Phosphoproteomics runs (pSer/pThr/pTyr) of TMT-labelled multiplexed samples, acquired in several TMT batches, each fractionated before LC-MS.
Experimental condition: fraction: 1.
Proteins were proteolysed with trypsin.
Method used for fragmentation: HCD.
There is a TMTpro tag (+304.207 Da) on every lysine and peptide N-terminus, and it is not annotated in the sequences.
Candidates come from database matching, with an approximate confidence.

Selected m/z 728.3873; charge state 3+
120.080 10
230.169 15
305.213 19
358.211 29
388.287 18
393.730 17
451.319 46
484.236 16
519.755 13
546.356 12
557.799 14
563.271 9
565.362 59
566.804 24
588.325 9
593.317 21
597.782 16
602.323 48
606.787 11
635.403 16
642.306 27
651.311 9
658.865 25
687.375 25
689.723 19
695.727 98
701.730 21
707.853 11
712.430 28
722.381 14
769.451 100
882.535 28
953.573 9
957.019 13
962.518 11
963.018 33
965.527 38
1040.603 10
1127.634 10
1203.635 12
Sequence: NRAS(+79.97)ATASSALGFNK
Reliability: 95%
Precursor error: +0.4 ppm; Share of listed intensity explained: 74%; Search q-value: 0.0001; Stretches of unproven order: N1-A7
What each peak is:
y1	451.319
y2	565.362
y3	712.430
y4	769.451
y5	882.535
y6	953.573
y7	1040.603
y8	1127.634
b10(2+)	651.311
b11(2+)	707.853
b4-H3PO4(2+)	358.211
b5-H3PO4(2+)	393.730
b6-H2O(2+)	484.236
b7-H2O(2+)	519.755
b8-H2O(2+)	563.271
b9-H3PO4(2+)	566.804
b9-H2O(2+)	606.787
b10-H3PO4	1203.635
b10-H3PO4(2+)	602.323
b10-H2O(2+)	642.306
b11-H3PO4(2+)	658.865
b12-H3PO4(2+)	687.375
prec-H3PO4(3+)	695.727
prec-H2O(3+)	722.381
immonium F	120.080
whole tag	305.213